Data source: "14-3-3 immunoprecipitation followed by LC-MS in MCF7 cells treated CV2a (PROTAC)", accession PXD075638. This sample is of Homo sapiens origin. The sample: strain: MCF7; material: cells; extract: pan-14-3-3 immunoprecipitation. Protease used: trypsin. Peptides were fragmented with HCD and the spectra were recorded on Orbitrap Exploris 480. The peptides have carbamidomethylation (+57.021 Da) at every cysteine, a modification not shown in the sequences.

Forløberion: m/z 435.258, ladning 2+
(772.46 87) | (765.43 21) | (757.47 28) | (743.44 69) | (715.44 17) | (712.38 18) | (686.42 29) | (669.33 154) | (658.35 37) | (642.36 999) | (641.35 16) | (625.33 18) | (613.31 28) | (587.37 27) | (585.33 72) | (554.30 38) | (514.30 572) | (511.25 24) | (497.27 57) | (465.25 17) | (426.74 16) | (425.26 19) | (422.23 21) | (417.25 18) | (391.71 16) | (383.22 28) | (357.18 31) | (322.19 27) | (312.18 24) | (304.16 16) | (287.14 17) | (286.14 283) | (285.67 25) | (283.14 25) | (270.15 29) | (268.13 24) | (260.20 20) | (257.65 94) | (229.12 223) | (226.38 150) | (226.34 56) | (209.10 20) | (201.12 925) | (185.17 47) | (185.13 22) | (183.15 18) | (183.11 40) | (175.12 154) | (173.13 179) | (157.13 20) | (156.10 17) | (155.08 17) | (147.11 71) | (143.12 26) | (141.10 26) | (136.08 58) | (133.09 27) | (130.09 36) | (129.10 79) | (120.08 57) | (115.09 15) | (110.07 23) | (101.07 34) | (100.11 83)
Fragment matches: 101.07 (imm(Q)) | 129.10 (y(1)-H2O) | 130.09 (y(1)-NH3) | 147.11 (y(1)) | 155.08 (b(2)) | 260.20 (y(2)) | 283.14 (b(3)) | 285.67 (y(5)-NH3++) | 511.25 (b(5)) | 587.37 (y(5)) | 715.44 (y(6)) | 772.46 (y(7))
Top candidate: PGQLDVLK, probability 80%